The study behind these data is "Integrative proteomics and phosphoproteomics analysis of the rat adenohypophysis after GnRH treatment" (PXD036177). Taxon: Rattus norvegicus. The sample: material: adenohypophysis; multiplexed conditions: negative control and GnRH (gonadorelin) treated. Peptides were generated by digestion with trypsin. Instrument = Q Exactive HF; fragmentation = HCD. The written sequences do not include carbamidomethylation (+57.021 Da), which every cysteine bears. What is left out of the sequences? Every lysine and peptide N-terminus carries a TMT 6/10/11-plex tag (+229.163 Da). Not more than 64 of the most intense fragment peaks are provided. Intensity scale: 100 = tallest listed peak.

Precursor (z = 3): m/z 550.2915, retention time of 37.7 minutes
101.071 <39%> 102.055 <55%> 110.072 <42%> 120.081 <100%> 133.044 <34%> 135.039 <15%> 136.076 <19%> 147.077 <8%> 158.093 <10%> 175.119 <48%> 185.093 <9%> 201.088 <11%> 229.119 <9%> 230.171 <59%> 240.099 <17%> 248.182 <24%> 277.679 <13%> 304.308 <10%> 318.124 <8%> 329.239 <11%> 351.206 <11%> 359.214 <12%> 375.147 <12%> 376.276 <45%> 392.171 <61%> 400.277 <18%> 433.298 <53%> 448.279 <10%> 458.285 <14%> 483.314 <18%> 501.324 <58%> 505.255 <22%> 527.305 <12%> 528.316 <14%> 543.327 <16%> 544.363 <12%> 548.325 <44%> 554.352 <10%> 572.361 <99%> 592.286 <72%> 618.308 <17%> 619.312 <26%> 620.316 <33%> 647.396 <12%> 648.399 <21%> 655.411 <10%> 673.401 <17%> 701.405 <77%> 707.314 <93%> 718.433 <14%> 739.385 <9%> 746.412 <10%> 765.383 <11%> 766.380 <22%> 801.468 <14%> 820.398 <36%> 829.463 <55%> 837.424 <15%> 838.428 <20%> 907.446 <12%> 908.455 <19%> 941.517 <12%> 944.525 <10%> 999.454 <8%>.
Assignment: GITAEQLDSLGCR [99%]
Modifications: only the fixed ones
Cleavages seen: 10 of 12
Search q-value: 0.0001
Source protein: Queuine tRNA-ribosyltransferase catalytic subunit 1 (Qtrt1, Q4QR99)
Organism: Rattus norvegicus
Observed mass: 1647.853 Da
Stretches of unproven order: G1-I2, G11-C12
Peak assignments: 101.071 [Q immonium], 102.055 [E immonium], 133.044 [C(cam) immonium], 158.093 [y1-17], 175.119 [y1], 201.088 [AE internal], 229.119 [LD internal], 230.171 [tag ion], 318.124 [y2-17], 375.147 [y3-17], 392.171 [y3], 400.277 [b2], 483.314 [b3-18], 501.324 [b3], 505.255 [y4], 544.363 [a4], 554.352 [b4-18], 572.361 [b4], 592.286 [y5], 701.405 [b5], 707.314 [y6], 801.468 [a6], 820.398 [y7], 829.463 [b6]